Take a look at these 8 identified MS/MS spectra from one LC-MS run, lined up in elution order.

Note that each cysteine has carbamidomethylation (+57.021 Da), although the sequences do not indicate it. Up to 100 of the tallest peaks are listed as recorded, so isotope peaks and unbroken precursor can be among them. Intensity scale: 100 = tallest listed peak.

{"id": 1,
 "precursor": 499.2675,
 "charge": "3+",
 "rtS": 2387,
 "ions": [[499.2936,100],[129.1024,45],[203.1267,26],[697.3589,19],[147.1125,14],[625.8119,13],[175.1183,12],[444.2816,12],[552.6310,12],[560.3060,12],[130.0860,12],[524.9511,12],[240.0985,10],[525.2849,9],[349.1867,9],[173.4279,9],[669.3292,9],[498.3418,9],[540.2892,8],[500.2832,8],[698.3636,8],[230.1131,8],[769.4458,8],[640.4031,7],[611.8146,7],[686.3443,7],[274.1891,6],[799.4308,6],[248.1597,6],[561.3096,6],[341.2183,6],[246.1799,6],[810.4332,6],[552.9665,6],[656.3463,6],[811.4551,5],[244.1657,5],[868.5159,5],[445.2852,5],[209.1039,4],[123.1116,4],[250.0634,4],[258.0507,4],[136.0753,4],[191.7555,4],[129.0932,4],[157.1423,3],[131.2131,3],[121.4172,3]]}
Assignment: KTQNDVLHAENVK, probability 90%
Modified residues: none
Formula: C63H106N20O22
Bonds covered: 5 of 12
Residues whose order the peaks leave open: K1-V6, A9-N11
Marked peaks: 147.1125 is y1, 246.1799 is y2, 560.3060 is y5, 697.3589 is y6, 349.1867 is y6++, 810.4332 is y7, 686.3443 is b6, 799.4308 is b7, 625.8119 is b11++, 129.1024 is y1-H2O, 130.0860 is y1-NH3, 669.3292 is b6-NH3, 561.3096 is y5 M+1, 698.3636 is y6 M+1

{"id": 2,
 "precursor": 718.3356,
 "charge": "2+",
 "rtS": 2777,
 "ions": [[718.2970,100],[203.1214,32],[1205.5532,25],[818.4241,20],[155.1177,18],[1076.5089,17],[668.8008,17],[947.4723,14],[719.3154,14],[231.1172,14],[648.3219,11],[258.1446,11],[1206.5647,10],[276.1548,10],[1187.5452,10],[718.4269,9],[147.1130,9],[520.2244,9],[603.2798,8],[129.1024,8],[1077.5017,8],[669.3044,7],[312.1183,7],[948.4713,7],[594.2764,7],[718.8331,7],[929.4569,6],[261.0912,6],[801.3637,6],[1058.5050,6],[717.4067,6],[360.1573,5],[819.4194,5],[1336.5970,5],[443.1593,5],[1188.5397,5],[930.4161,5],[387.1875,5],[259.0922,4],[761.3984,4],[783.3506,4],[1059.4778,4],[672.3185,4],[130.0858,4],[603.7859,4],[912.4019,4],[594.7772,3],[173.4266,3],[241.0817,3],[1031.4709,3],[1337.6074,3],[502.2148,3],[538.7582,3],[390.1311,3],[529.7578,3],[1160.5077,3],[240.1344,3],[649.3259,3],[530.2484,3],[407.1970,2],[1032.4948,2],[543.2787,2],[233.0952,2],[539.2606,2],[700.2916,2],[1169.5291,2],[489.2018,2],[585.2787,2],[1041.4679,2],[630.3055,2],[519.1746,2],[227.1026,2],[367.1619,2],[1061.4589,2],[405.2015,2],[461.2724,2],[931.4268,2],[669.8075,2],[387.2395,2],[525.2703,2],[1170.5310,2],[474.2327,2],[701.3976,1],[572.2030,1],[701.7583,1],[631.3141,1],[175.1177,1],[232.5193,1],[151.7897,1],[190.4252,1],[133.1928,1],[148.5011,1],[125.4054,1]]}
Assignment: VMEEEGLKDEEK, probability 99%
Modified residues: none
Formula: C59H98N14O25S
Bonds covered: 11 of 11
Residues whose order the peaks leave open: none
Marked peaks: 147.1130 is y1, 276.1548 is y2, 405.2015 is y3, 520.2244 is y4, 648.3219 is y5, 761.3984 is y6, 818.4241 is y7, 947.4723 is y8, 474.2327 is y8++, 1076.5089 is y9, 538.7582 is y9++, 1205.5532 is y10, 603.2798 is y10++, 1336.5970 is y11, 668.8008 is y11++, 231.1172 is b2, 360.1573 is b3, 489.2018 is b4, 1031.4709 is b9, 1160.5077 is b10, 129.1024 is y1-H2O, 130.0858 is y1-NH3, 258.1446 is y2-H2O, 387.1875 is y3-H2O, 502.2148 is y4-H2O, 630.3055 is y5-H2O, 929.4569 is y8-H2O, 1058.5050 is y9-H2O, 1059.4778 is y9-NH3, 529.7578 is y9-H2O++, 530.2484 is y9-NH3++, 1187.5452 is y10-H2O, 594.2764 is y10-H2O++, 203.1214 is a2, 233.0952 is int ME-CO, 241.0817 is int EE-H2O, 259.0922 is int EE, 261.0912 is int ME, 390.1311 is int MEE, 519.1746 is int MEEE, 539.2606 is y9++ M+1, 594.7772 is y10-H2O++ M+1, 603.7859 is y10++ M+1, 631.3141 is y5-H2O M+1, 649.3259 is y5 M+1, 669.3044 is y11++ M+1, 669.8075 is y11++ M+2, 948.4713 is y8 M+1, 1188.5397 is y10-H2O M+1, 1206.5647 is y10 M+1, 1337.6074 is y11 M+1

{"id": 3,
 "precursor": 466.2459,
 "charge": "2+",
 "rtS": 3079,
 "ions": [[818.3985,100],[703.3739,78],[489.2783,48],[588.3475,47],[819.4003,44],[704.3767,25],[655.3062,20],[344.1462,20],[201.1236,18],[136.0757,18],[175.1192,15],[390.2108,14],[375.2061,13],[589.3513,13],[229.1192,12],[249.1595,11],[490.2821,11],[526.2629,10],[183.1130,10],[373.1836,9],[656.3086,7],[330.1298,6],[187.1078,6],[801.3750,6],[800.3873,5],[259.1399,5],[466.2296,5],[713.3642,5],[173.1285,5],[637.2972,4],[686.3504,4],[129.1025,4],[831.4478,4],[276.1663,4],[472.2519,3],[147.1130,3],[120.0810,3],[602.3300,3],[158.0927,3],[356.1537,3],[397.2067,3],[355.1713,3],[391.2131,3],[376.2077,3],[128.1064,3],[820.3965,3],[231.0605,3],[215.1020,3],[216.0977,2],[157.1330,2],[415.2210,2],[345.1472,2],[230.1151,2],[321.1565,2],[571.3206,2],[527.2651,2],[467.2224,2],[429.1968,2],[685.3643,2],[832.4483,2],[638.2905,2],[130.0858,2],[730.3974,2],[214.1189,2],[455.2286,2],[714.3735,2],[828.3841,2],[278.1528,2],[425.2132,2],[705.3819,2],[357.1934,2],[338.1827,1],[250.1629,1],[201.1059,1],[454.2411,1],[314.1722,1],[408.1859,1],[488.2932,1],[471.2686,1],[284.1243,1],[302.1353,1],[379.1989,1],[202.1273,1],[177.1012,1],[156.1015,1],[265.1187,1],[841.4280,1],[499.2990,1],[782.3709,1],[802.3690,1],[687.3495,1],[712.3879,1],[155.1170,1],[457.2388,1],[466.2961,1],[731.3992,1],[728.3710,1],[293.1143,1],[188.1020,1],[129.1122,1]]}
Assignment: IDDVVNTR, probability 99%
Modified residues: none
Formula: C38H66N12O15
Bonds covered: 7 of 7
Residues whose order the peaks leave open: none
Marked peaks: 175.1192 is y1, 276.1663 is y2, 390.2108 is y3, 489.2783 is y4, 588.3475 is y5, 703.3739 is y6, 818.3985 is y7, 229.1192 is b2, 344.1462 is b3, 158.0927 is y1-NH3, 259.1399 is y2-NH3, 373.1836 is y3-NH3, 471.2686 is y4-H2O, 472.2519 is y4-NH3, 571.3206 is y5-NH3, 685.3643 is y6-H2O, 686.3504 is y6-NH3, 800.3873 is y7-H2O, 801.3750 is y7-NH3, 201.1236 is a2, 457.2388 is precursor-H2O++, 187.1078 is int DV-CO, 188.1020 is int NT-CO, 214.1189 is int VN, 215.1020 is int DV, 216.0977 is int NT, 231.0605 is int DD, 314.1722 is int DVV, 330.1298 is int DDV, 429.1968 is int DDVV, 129.1122 is R immonium, 202.1273 is a2 M+1, 345.1472 is b3 M+1, 391.2131 is y3 M+1, 490.2821 is y4 M+1, 589.3513 is y5 M+1, 687.3495 is y6-NH3 M+1, 704.3767 is y6 M+1, 705.3819 is y6 M+2, 819.4003 is y7 M+1, 820.3965 is y7 M+2

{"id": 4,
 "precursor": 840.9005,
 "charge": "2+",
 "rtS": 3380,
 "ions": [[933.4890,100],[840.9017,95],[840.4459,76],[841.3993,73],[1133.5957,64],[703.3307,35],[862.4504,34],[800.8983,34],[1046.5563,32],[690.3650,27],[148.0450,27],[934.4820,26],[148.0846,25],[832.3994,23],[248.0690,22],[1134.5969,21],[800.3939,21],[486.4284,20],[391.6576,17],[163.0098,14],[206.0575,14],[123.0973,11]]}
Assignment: SCQTASIATASASAQAR, probability 90%
Modified residues: only the fixed ones
Formula: C65H113N23O27S
Bonds covered: 6 of 16
Residues whose order the peaks leave open: S1-C2, Q3-A5, T9-A10, S11-R17
Marked peaks: 690.3650 is y7, 862.4504 is y9, 933.4890 is y10, 1046.5563 is y11, 1133.5957 is y12, 248.0690 is b2, 832.3994 is precursor-NH3++, 1134.5969 is y12 M+1

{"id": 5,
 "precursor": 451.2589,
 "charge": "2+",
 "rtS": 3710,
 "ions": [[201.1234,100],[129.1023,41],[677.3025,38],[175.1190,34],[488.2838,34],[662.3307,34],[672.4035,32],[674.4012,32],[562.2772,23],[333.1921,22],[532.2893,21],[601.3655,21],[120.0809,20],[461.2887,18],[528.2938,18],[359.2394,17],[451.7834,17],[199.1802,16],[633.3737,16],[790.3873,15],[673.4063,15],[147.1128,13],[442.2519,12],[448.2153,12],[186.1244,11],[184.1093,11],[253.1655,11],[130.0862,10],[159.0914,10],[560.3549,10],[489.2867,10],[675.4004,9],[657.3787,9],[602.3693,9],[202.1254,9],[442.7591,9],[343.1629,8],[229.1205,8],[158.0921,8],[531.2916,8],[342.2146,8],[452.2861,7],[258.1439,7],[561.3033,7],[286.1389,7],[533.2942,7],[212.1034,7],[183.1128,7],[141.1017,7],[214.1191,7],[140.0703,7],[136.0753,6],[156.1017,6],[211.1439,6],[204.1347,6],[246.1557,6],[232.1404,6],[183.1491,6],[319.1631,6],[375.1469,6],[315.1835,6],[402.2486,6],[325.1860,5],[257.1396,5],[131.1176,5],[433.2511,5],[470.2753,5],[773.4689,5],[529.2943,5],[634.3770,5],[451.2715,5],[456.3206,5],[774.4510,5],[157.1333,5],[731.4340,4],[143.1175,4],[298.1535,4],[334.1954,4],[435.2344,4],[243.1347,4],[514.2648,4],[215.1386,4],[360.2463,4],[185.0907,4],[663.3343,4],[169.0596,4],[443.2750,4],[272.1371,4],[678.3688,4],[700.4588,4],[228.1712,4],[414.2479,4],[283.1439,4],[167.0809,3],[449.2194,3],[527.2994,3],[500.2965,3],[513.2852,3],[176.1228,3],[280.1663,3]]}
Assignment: QTALELAR, probability 99%
Modified residues: none
Formula: C38H68N12O13
Bonds covered: 6 of 7
Residues whose order the peaks leave open: Q1-T2
Marked peaks: 175.1190 is y1, 246.1557 is y2, 359.2394 is y3, 488.2838 is y4, 601.3655 is y5, 672.4035 is y6, 158.0921 is y1-NH3, 342.2146 is y3-NH3, 470.2753 is y4-H2O, 212.1034 is b2-H2O, 442.2519 is precursor-H2O++, 176.1228 is y1 M+1, 360.2463 is y3 M+1, 489.2867 is y4 M+1, 602.3693 is y5 M+1, 673.4063 is y6 M+1

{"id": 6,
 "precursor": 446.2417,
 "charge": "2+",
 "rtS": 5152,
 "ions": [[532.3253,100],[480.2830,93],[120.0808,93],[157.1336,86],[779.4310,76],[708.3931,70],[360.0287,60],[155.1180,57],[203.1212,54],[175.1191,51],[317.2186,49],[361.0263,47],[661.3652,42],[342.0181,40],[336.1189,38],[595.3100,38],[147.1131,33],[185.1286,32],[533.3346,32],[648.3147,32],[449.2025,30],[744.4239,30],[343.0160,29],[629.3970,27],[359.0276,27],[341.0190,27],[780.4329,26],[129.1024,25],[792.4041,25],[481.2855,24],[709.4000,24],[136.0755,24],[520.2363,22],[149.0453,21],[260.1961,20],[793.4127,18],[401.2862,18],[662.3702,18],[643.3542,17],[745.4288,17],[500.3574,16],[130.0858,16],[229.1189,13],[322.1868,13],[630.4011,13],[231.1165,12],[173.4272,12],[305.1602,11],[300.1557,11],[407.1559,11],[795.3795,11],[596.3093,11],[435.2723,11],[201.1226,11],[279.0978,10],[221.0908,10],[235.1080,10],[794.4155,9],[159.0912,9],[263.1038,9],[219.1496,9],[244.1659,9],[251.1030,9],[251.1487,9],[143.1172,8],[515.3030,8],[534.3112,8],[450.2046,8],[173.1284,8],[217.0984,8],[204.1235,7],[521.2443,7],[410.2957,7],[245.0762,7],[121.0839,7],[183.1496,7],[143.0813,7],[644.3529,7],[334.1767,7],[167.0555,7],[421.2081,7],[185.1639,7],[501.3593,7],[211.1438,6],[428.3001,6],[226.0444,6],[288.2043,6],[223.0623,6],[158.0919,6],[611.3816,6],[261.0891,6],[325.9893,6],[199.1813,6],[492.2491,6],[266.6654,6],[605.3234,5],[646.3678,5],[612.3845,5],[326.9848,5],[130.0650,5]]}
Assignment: VMEPLFR, probability 99%
Modified residues: none
Formula: C41H66N10O10S
Bonds covered: 6 of 6
Residues whose order the peaks leave open: none
Marked peaks: 175.1191 is y1, 322.1868 is y2, 435.2723 is y3, 532.3253 is y4, 266.6654 is y4++, 661.3652 is y5, 792.4041 is y6, 231.1165 is b2, 158.0919 is y1-NH3, 305.1602 is y2-NH3, 515.3030 is y4-NH3, 643.3542 is y5-H2O, 203.1212 is a2, 120.0808 is F immonium, 121.0839 is F immonium M+1, 204.1235 is a2 M+1, 644.3529 is y5-H2O M+1, 662.3702 is y5 M+1, 793.4127 is y6 M+1, 794.4155 is y6 M+2

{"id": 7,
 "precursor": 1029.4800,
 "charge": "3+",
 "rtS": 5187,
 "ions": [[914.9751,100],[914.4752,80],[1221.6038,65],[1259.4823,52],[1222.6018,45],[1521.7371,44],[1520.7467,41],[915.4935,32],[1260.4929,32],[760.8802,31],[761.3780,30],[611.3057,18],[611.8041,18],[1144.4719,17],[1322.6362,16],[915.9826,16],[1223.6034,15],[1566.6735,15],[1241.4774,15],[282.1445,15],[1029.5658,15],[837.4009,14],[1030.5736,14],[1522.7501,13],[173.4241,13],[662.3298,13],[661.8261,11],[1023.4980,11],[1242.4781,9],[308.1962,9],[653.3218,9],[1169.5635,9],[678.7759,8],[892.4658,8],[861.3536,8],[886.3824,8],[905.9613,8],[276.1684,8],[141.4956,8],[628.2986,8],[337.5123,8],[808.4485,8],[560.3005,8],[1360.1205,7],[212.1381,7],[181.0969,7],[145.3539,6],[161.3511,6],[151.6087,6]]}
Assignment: GPDETKEEEEDPPLPTTPTSVNYHFTR, probability 90%
Modified residues: none
Formula: C134H200N34O50
Bonds covered: 12 of 26
Residues whose order the peaks leave open: G1-K6, P13-L14, P15-T16, P18-T19, S20-V21, N22-Y23, H24-F25, T26-R27
Marked peaks: 276.1684 is y2, 560.3005 is y4, 837.4009 is y6, 1023.4980 is y8, 1221.6038 is y10, 611.3057 is y10++, 1322.6362 is y11, 661.8261 is y11++, 1520.7467 is y13, 760.8802 is y13++, 914.4752 is y16++, 628.2986 is b6, 886.3824 is b8, 1144.4719 is b10, 1259.4823 is b11, 678.7759 is b12++, 1566.6735 is b14, 653.3218 is y11-NH3++, 905.9613 is y16-NH3++, 1241.4774 is b11-H2O, 308.1962 is int PPL, 611.8041 is y10++ M+1, 662.3298 is y11++ M+1, 761.3780 is y13++ M+1, 914.9751 is y16++ M+1, 1222.6018 is y10 M+1, 1223.6034 is y10 M+2, 1242.4781 is b11-H2O M+1, 1260.4929 is b11 M+1, 1521.7371 is y13 M+1, 1522.7501 is y13 M+2

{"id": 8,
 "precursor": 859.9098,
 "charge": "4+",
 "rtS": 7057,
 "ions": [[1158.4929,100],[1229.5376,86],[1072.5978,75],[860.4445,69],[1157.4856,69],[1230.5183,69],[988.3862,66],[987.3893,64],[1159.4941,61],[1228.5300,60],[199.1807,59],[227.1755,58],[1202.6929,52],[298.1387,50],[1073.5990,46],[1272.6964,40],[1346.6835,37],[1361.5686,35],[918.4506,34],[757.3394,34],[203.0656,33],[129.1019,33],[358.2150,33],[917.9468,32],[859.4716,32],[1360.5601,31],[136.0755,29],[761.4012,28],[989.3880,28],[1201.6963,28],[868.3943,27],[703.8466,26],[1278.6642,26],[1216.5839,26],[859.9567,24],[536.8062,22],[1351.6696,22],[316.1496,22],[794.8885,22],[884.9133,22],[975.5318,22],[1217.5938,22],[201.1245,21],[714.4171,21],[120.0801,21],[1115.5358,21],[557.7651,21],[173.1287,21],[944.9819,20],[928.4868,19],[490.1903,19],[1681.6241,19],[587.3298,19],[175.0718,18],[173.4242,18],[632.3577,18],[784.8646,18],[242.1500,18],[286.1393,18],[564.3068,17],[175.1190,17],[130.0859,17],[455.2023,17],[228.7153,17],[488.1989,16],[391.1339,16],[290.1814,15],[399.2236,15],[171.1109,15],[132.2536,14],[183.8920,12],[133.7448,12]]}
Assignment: DSLGDIDSEKDSLNIVM(+15.99)DQGDTPTLEEDLKK, probability 90%
Modified residues: oxidation on M17
Formula: C142H234N36O60S
Bonds covered: 11 of 30
Residues whose order the peaks leave open: D1-S2, G4-D5, I6-I15, D18-D21, T24-L25, E27-K31
Marked peaks: 632.3577 is y5, 761.4012 is y6, 975.5318 is y8, 1072.5978 is y9, 536.8062 is y9++, 587.3298 is y10++, 794.8885 is y14++, 868.3943 is y15++, 917.9468 is y16++, 203.0656 is b2, 316.1496 is b3, 488.1989 is b5, 129.1019 is y1-H2O, 130.0859 is y1-NH3, 298.1387 is b3-H2O, 1157.4856 is b11-H2O, 1158.4929 is b11-NH3, 175.0718 is a2, 286.1393 is int LGD, 399.2236 is int LGDI, 918.4506 is y16++ M+1, 1073.5990 is y9 M+1, 1159.4941 is b11-NH3 M+1

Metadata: This sample is of Homo sapiens origin. The study asks how the antiviral protein viperin affects cholesterol biosynthesis and which proteins it binds. FLAG-tagged viperin or empty vector was expressed in HEK293T cells, and anti-FLAG immunoprecipitates were analysed by label-free proteomics in triplicate to define the viperin interactome. Sample conditions: strain: HEK293T; material: cells; genotype: 3x-FLAG-viperin overexpression; treatment: anti-FLAG pull-down; extract: anti-FLAG immunoprecipitation. The peptides result from digestion with trypsin. The fragmentation method was HCD, and the measurements were made on Orbitrap Fusion.